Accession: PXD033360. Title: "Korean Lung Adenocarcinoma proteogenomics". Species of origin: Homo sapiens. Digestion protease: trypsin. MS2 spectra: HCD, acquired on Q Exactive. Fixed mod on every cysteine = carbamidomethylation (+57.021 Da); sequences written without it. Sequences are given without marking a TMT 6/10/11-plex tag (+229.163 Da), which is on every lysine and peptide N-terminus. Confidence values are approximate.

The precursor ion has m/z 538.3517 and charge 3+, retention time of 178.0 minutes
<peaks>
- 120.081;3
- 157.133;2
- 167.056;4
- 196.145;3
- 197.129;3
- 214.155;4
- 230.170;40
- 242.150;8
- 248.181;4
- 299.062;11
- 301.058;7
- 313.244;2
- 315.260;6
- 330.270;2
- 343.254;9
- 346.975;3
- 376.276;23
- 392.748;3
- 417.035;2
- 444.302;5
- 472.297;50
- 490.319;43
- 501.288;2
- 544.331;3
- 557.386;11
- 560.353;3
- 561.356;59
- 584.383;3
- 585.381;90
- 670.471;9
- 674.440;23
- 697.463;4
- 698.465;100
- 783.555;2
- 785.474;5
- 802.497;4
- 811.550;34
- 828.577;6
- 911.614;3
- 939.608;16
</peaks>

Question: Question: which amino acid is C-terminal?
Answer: Lysine (K).

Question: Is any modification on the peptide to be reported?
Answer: No reportable modification.

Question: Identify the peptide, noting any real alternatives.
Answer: LELLLQIANK, 99%

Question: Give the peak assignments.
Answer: {"y1": 376.276, "y2": 490.319, "y3": 561.356, "y4": 674.440, "y5": 802.497, "b1": 343.254, "b2": 472.297, "b3": 585.381, "b4": 698.465, "b5": 811.550, "b6": 939.608, "y3-NH3": 544.331, "y5-NH3": 785.474, "a1": 315.260, "a2": 444.302, "a3": 557.386, "a4": 670.471, "a5": 783.555, "a6": 911.614, "internal LQ-CO": 214.155, "internal LQ": 242.150, "whole tag": 230.170}

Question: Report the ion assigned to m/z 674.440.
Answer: Peak m/z 674.440 -> y4: the last 4 residues (IANK), charge 1+.

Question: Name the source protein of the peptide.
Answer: Microtubule-actin cross-linking factor 1, isoforms 1/2/3/4/5 (MACF1, Q9UPN3), residues 426 to 435.